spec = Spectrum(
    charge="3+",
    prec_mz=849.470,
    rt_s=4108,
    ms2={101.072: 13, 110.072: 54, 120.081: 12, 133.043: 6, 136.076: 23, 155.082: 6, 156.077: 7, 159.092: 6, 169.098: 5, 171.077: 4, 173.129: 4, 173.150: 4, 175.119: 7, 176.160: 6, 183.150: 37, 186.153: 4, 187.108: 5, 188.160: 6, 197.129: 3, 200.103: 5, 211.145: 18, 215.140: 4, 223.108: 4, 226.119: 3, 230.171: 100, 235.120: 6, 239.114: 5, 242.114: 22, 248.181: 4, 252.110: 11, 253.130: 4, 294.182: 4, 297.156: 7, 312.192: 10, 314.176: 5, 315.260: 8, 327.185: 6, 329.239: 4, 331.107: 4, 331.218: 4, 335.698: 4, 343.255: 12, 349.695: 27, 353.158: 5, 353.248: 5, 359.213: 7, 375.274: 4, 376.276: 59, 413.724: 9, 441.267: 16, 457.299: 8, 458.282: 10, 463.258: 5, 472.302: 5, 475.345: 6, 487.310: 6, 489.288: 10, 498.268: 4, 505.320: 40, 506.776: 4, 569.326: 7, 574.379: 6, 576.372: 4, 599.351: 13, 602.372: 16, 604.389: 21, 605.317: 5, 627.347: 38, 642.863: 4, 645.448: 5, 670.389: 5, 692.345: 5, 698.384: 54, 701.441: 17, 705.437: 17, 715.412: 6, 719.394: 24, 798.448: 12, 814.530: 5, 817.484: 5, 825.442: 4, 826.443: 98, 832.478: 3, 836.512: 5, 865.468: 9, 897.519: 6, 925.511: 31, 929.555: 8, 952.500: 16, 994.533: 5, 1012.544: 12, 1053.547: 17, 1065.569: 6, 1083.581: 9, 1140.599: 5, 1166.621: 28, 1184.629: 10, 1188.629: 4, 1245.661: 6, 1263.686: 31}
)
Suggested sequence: (+229.16)-PNWAQVSATVPITSC(+57.02)TVEK(+229.16) (prob. 90%)
PTMs: a TMT 6/10/11-plex tag on the N-terminus, carbamidomethylation on C15 and a TMT 6/10/11-plex tag on K19; Intensity explained: 61%; Cleavages seen: 17 of 18; Precursor neutral mass: 2545.388 Da
Assigned peaks: 376.28 y1, 505.32 y2, 604.39 y3, 705.44 y4, 865.47 y5, 952.50 y6, 1053.55 y7, 1166.62 y8, 1263.69 y9, 441.27 b2, 627.35 b3, 698.38 b4, 826.44 b5, 925.51 b6, 1012.54 b7, 1083.58 b8, 1184.63 b9, 487.31 y2-H2O, 294.18 y3-NH3^2, 994.53 b7-H2O, 1065.57 b8-H2O, 599.35 a3, 670.39 a4, 798.45 a5, 897.52 a6, 169.10 internal-VS-H2O, 183.15 internal-PI-CO, 187.11 internal-VS, 197.13 internal-VP, 200.10 internal-AQ, 211.15 internal-PI, 215.14 internal-IT, 312.19 internal-PIT, 101.07 Q immonium, 133.04 C(cam) immonium, 159.09 W immonium, 230.17 intact tag

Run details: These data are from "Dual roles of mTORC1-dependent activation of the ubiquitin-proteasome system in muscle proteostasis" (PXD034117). Sample source (organism): Mus musculus. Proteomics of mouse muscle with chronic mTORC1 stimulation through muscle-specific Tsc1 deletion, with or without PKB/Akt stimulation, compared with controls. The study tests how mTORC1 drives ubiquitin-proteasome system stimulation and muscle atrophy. Conditions of this sample: material: skeletal muscle. The peptides result from digestion with trypsin. Measurements were performed with Q Exactive HF as the instrument.